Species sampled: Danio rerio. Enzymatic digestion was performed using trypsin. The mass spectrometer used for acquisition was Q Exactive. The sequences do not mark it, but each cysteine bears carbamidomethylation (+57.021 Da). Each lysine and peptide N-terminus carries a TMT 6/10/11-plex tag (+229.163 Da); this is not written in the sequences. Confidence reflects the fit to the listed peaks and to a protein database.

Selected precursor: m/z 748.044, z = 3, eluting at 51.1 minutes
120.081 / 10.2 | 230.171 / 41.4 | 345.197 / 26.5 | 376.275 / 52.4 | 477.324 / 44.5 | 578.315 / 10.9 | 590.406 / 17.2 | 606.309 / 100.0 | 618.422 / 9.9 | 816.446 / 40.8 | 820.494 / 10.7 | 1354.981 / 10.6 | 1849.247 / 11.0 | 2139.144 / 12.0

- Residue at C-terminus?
  Lysine, written K.

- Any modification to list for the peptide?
  None.

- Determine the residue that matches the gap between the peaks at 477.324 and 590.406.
  The step is 113.082; leucine or isoleucine (L/I) has residue mass 113.084 and matches it.

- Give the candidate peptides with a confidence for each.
  DFNPLCSEETTEITK
Confidence: 99%

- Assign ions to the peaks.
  [(120.081, "imm(F)"), (230.171, "intact tag"), (345.197, "b1"), (376.275, "y1"), (477.324, "y2"), (578.315, "a3"), (590.406, "y3"), (606.309, "b3"), (816.446, "b5"), (820.494, "y5")]